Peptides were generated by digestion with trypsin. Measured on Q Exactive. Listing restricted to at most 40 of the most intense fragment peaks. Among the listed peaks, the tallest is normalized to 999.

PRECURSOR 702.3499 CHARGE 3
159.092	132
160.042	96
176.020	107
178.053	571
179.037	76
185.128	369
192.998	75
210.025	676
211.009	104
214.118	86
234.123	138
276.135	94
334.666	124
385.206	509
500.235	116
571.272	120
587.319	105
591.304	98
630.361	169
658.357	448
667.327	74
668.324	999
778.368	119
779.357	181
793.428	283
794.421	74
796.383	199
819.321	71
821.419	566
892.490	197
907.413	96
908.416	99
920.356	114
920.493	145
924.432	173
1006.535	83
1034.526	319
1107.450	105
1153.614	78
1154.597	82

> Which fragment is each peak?
185.128 [y1 +R[Label:13C(6)15N(4)]], 385.206 [y3 +AE], 500.235 [y4 +D], 571.272 [y5 +A], 668.324 [y6 +P], 334.666 [y6(2+)], 796.383 [y7 +Q], 587.319 [b5], 658.357 [b6 +A], 821.419 [b7 +Y], 920.493 [b8 +V], 1034.526 [b9 +N], 591.304 [b10(2+) +F], 778.368 [y7-H2O], 779.357 [y7-NH3], 907.413 [y8-NH3], 630.361 [a6], 793.428 [a7], 892.490 [a8], 1006.535 [a9], 214.118 [int(VN)], 276.135 [int(FQ)], 908.416 [y8-NH3 M+1]

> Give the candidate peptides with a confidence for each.
  R[Label:13C(6)15N(4)]SLGYAYVNFQQPADAER[Label:13C(6)15N(4)] [near certain]

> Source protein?
Polyadenylate-binding protein 1 (PABPC1, P11940), residues 50 to 67; the same sequence is also encoded elsewhere (other genes: 1).

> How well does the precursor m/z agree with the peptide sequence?
Error in ppm: +1.8 (calculated m/z 702.3486).

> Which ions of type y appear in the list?
y1, y3, y4, y5, y6 and y7.